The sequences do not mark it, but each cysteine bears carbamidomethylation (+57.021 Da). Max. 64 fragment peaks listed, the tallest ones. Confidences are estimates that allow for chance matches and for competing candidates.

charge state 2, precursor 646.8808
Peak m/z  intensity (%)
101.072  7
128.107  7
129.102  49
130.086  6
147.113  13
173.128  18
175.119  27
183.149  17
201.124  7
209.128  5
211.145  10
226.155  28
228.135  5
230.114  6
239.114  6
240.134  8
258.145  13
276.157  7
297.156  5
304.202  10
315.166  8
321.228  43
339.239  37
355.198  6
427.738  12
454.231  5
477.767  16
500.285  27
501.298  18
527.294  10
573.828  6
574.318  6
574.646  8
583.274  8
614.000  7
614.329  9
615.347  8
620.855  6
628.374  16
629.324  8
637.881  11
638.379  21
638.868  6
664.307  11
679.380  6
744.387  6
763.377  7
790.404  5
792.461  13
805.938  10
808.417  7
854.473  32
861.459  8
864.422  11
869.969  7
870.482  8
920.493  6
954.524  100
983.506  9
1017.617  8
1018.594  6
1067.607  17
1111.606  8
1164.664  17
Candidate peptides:
1. KPIPLENPKEK (confidence 99%)
Precursor mass error: -2.3 ppm; Bond coverage: 8 of 10; Species: Homo sapiens; Observed mass: 1291.747 Da; Residues the ladder does not order: P4-L5, P8-K9
Identified fragments: 147.11 y_1, 276.16 y_2, 501.30 y_4, 615.35 y_5, 744.39 y_6, 954.52 y_8, 477.77 y_8(2+), 1067.61 y_9, 1164.66 y_10, 226.16 b_2, 339.24 b_3, 792.46 b_7, 1017.62 b_9, 573.83 b_10(2+), 129.10 y_1-18, 130.09 y_1-17, 258.15 y_2-18, 574.32 y_10-17(2+), 209.13 b_2-17, 321.23 b_3-18, 637.88 precursor-18(2+), 183.15 int(PI-28), 211.15 int(PI), 355.20 int(PKE), 454.23 int(PLEN), 679.38 int(PLENPK)

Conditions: Taxonomy: Homo sapiens. Digest: trypsin. The experiment used HCD for fragmentation.